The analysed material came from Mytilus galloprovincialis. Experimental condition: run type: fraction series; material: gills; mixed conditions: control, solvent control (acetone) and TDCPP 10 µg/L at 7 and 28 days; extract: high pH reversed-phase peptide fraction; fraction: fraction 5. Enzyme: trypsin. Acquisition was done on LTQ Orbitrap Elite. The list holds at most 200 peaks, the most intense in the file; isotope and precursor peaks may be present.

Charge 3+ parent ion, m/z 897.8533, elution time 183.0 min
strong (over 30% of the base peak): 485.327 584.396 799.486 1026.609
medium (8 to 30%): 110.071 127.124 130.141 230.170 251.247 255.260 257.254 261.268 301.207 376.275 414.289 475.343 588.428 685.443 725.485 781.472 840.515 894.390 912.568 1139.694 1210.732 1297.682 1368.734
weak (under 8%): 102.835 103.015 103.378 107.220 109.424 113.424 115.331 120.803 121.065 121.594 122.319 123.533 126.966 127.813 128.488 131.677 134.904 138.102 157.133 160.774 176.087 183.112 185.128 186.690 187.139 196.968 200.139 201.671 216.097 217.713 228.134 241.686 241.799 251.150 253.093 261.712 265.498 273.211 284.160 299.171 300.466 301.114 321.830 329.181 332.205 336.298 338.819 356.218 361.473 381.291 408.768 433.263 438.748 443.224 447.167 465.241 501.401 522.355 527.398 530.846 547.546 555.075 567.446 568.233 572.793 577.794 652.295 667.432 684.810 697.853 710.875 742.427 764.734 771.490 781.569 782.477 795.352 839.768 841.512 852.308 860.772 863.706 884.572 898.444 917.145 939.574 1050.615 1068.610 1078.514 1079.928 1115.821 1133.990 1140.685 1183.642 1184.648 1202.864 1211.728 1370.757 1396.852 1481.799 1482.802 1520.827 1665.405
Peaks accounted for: 376.275 y1, 475.343 y2, 588.428 y3, 725.485 y4, 840.515 y5, 939.574 y6, 1183.642 y8, 1297.682 y9, 1368.734 y10, 1481.799 y11, 301.207 b1, 414.289 b2, 485.327 b3, 584.396 b4, 685.443 b5, 799.486 b6, 912.568 b7, 1026.609 b8, 1139.694 b9, 1210.732 b10, 1050.615 y7-H2O, 667.432 b5-H2O, 781.472 b6-H2O, 273.211 a1, 771.490 a6, 884.572 a7, 157.133 int(LA-CO), 185.128 int(LA), 200.139 int(NI-CO), 216.097 int(TN), 228.134 int(NI), 251.150 int(HL), 253.093 int(DH), 299.171 int(NLA), 301.114 int(AND), 329.181 int(TNI), 443.224 int(TNIN), 110.071 immonium H, 230.170 intact tag, 127.124 reporter ion, 130.141 reporter ion, 782.477 b6-H2O isotope, 841.512 y5 isotope, 1184.648 y8 isotope, 1211.728 b10 isotope, 1482.802 y11 isotope
Candidates:
1. [TMT6plex]-ALAVTNINLAIANDEVDHLVK[TMT6plex]: 0.99
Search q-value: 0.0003
Protein match: Ras GTPase-activating-like protein IQGAP1 (MGAL_10B071058, A0A8B6EJ05)
Residues: 392-412
Organism: Mytilus galloprovincialis
Order not shown by the fragments: D14-E15